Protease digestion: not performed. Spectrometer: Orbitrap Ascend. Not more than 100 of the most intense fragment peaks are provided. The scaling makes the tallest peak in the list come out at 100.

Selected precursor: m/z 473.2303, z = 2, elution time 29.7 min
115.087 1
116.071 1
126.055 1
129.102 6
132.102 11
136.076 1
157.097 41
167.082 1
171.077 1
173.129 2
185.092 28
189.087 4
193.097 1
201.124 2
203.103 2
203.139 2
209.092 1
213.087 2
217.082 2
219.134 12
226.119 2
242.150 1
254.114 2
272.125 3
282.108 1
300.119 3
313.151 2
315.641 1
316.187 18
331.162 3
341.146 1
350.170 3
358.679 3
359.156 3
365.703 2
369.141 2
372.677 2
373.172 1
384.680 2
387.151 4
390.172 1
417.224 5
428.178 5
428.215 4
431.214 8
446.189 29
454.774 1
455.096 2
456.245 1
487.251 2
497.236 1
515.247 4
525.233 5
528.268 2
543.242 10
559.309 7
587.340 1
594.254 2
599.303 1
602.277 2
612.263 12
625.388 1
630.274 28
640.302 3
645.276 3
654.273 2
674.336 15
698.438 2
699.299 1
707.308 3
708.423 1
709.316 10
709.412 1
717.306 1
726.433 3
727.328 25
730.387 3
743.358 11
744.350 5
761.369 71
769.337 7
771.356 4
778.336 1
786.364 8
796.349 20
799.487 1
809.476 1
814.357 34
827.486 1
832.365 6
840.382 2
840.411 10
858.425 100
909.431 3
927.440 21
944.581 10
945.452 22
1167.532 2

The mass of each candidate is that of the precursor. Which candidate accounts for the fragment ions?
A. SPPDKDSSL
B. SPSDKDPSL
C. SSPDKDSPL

SPSDKDPSL, choice B. Per candidate, the matched b and y ions number 8 for A, 16 for B and 14 for C.

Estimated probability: 0.99
Fragment assignments: 132.102 (y1), 157.097 (a2), 167.082 (b2-H2O), 185.092 (b2), 201.124 (y2-H2O), 213.087 (internal-DP), 219.134 (y2), 254.114 (b3-H2O), 272.125 (b3), 282.108 (internal-PSD-H2O), 300.119 (internal-PSD), 313.151 (internal-SDK-H2O), 315.641 (b6^2), 316.187 (y3), 331.162 (internal-SDK), 359.156 (a4), 369.141 (b4-H2O), 372.677 (y7-NH3^2), 387.151 (b4), 428.215 (internal-PSDK), 431.214 (y4), 446.189 (internal-SDKD), 487.251 (a5), 497.236 (b5-H2O), 515.247 (b5), 543.242 (internal-PSDKD), 559.309 (y5), 602.277 (a6), 612.263 (b6-H2O), 630.274 (b6), 674.336 (y6), 709.316 (b7-H2O), 727.328 (b7), 743.358 (y7-H2O), 761.369 (y7), 786.364 (a8), 796.349 (b8-H2O), 814.357 (b8), 840.411 (y8-H2O), 858.425 (y8), 945.452 (precursor)